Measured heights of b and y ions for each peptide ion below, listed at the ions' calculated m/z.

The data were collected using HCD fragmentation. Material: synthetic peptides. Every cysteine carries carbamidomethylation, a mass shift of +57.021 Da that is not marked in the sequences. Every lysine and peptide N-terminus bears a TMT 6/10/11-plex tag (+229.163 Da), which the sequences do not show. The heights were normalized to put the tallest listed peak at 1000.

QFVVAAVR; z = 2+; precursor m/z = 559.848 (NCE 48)
175.12 <830>(y1) 274.19 <70>(y2) 345.22 <60>(y3) 358.23 <870>(b1) 416.26 <80>(y4) 505.30 <1000>(b2) 515.33 <60>(y5) 604.37 <810>(b3) 614.40 <50>(y6) 703.43 <380>(b4)
761.47 <60>(y7) 774.47 <140>(b5) 845.51 <10>(b6)

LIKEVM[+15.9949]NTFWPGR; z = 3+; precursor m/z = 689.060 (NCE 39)
175.12 <520>(y1) 232.14 <50>(y2) 329.19 <680>(y3) 343.25 <500>(b1) 407.30 <230>(b3++) 456.34 <220>(b2) 471.82 <1000>(b4++) 515.27 <220>(y4) 521.36 <590>(b5++) 594.87 <140>(b6++)
651.90 <150>(b7++) 702.42 <240>(b8++) 763.39 <120>(y6) 775.95 <150>(b9++) 805.42 <40>(y11++) 861.96 <40>(y12++) 868.99 <30>(b10++) 877.43 <170>(y7) 942.64 <40>(b4) 946.03 <30>(b12++)
1024.47 <30>(y8) 1041.71 <30>(b5)

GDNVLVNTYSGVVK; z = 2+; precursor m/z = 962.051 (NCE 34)
287.19 <70>(b1) 376.28 <1000>(y1) 402.22 <650>(b2) 475.34 <560>(y2) 516.26 <390>(b3) 574.41 <90>(y3) 615.33 <720>(b4) 631.43 <270>(y4) 718.47 <400>(y5) 728.41 <900>(b5)
827.48 <670>(b6) 881.53 <260>(y6) 941.53 <270>(b7) 982.58 <210>(y7) 1042.57 <150>(b8) 1096.62 <540>(y8) 1195.69 <320>(y9) 1205.64 <120>(b9) 1292.67 <80>(b10) 1308.77 <240>(y10)
1349.69 <90>(b11) 1407.84 <50>(y11) 1448.76 <120>(b12) 1521.88 <100>(y12) 1547.83 <90>(b13) 1636.91 <20>(y13)

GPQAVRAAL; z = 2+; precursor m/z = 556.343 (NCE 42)
132.10 <130>(y1) 203.14 <140>(y2) 274.18 <10>(y3) 287.19 <320>(b1) 384.24 <30>(b2) 413.25 <150>(y8++) 419.76 <480>(b6++) 430.28 <80>(y4) 455.28 <80>(b7++) 490.80 <50>(b8++)
512.30 <520>(b3) 529.35 <70>(y5) 583.34 <1000>(b4) 600.38 <110>(y6) 682.41 <250>(b5) 728.44 <50>(y7) 825.49 <180>(y8)

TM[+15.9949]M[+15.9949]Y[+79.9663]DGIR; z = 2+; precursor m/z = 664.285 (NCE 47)
175.12 <510>(y1) 288.20 <60>(y2) 331.22 <160>(b1) 345.22 <1000>(y3) 460.25 <90>(y4) 478.25 <20>(b2) 625.29 <10>(b3) 703.28 <30>(y5)

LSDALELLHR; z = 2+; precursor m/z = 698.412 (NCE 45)
175.12 <1000>(y1) 312.18 <120>(y2) 343.25 <260>(b1) 425.26 <90>(y3) 426.26 <70>(y7++) 430.29 <60>(b2) 538.35 <190>(y4) 545.31 <630>(b3) 616.35 <420>(b4) 667.39 <70>(y5)
729.43 <360>(b5) 780.47 <40>(y6) 851.51 <230>(y7) 858.48 <510>(b6) 966.54 <40>(y8) 971.56 <110>(b7) 1053.57 <50>(y9)

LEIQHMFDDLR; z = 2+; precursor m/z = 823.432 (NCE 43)
175.12 <320>(y1) 288.20 <1000>(y2) 343.25 <180>(b1) 403.23 <160>(y3) 425.75 <90>(b5++) 472.30 <460>(b2) 518.26 <10>(y4) 585.38 <190>(b3) 665.33 <10>(y5) 679.83 <20>(b9++)
713.44 <330>(b4) 796.37 <40>(y6) 850.50 <60>(b5) 933.42 <50>(y7) 981.54 <20>(b6) 1061.48 <30>(y8) 1174.57 <30>(y9) 1243.63 <20>(b8) 1303.61 <30>(y10) 1358.66 <20>(b9)

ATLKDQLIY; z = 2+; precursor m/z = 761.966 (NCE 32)
295.17 <20>(y2) 301.21 <90>(b1) 402.26 <50>(b2) 436.80 <70>(b4++) 494.32 <910>(b5++) 515.34 <40>(b3) 558.34 <590>(b6++) 614.89 <1000>(b7++) 671.43 <670>(b8++) 987.62 <20>(b5)
1008.59 <20>(y6) 1115.68 <10>(b6) 1121.68 <10>(y7) 1222.72 <30>(y8) 1228.77 <10>(b7)

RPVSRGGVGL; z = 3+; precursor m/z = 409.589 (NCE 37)
132.10 <1000>(y1) 189.12 <774>(y2) 193.64 <516>(b1++) 386.27 <129>(b1) 413.27 <32>(b5++) 421.25 <97>(y9++) 470.29 <194>(b7++) 519.82 <65>(b8++) 548.33 <129>(b9++) 558.34 <65>(y6)
645.37 <194>(y7) 744.44 <65>(y8) 841.49 <484>(y9)

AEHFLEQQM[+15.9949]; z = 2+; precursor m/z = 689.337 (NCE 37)
166.05 <150>(y1) 294.11 <40>(y2) 301.21 <60>(b1) 357.69 <360>(b4++) 414.23 <140>(b5++) 430.25 <370>(b2) 478.76 <200>(b6++) 542.78 <90>(b7++) 567.31 <1000>(b3) 714.38 <520>(b4)
827.46 <220>(b5) 956.50 <180>(b6) 1084.56 <50>(b7)

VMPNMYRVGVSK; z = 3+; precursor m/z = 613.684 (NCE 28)
329.24 <820>(b1) 376.28 <470>(y1) 437.79 <40>(y6++) 460.28 <750>(b2) 463.31 <650>(y2) 519.32 <40>(y7++) 557.33 <40>(b3) 561.29 <370>(b7++) 562.38 <200>(y3) 584.84 <80>(y8++)
610.83 <40>(b8++) 619.40 <1000>(y4) 639.34 <40>(b9++) 671.37 <550>(b4) 688.87 <40>(b10++) 690.39 <810>(y10++) 718.47 <620>(y5) 732.39 <90>(b11++) 755.91 <820>(y11++) 802.42 <520>(b5)
965.48 <130>(b6) 1379.77 <80>(y10) 1510.81 <60>(y11)

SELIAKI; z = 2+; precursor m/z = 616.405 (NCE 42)
317.20 <300>(b1) 446.24 <850>(b2) 489.36 <350>(y2) 550.86 <250>(b6++) 559.33 <1000>(b3) 560.40 <630>(y3) 672.41 <760>(b4) 673.48 <240>(y4) 743.45 <430>(b5) 786.57 <150>(y5)
915.61 <90>(y6)